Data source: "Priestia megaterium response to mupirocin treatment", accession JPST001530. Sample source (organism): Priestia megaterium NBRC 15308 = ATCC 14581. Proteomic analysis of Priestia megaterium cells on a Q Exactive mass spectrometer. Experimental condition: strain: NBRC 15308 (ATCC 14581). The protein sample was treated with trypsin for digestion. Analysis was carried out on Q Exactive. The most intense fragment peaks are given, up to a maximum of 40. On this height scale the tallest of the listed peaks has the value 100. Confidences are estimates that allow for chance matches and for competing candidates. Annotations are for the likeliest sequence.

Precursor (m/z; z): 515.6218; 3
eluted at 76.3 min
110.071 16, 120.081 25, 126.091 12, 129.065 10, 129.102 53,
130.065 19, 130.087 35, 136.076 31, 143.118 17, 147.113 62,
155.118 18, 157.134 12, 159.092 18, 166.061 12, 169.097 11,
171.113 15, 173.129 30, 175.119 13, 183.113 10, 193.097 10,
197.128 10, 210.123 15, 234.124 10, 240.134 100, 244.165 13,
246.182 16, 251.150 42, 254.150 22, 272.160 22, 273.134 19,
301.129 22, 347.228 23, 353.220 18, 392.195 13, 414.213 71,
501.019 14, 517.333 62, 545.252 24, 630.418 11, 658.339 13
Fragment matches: 147.113 = y1 +K; 246.182 = y2 +V; 347.228 = y3 +T; 517.333 = y5 +GI; 630.418 = y6 +L; 251.150 = b2 +IH; 414.213 = b3 +Y; 545.252 = b4 +M; 273.134 = b4²⁺; 658.339 = b5 +L; 129.102 = y1-H2O; 130.087 = y1-NH3; 143.118 = internal-LG-CO; 171.113 = internal-LG; 254.150 = internal-GIT-H2O; 272.160 = internal-GIT; 301.129 = internal-HY; 110.071 = immonium H; 136.076 = immonium Y
Candidate sequences:
1) IHYMLEQLGITVK | secure, 99%
Chemical formula: C71H117N17O19S
Calculated mass: 1543.8432 Da
Mass error: +0.2 ppm
Bond coverage: 9 of 12
From protein: Glycosyl transferases group 1 family protein (BG04_3406, A0A0B6AVE4)
Residues: 502-514
Residues whose order the peaks leave open: I1-H2, E6-Q7, G9-I10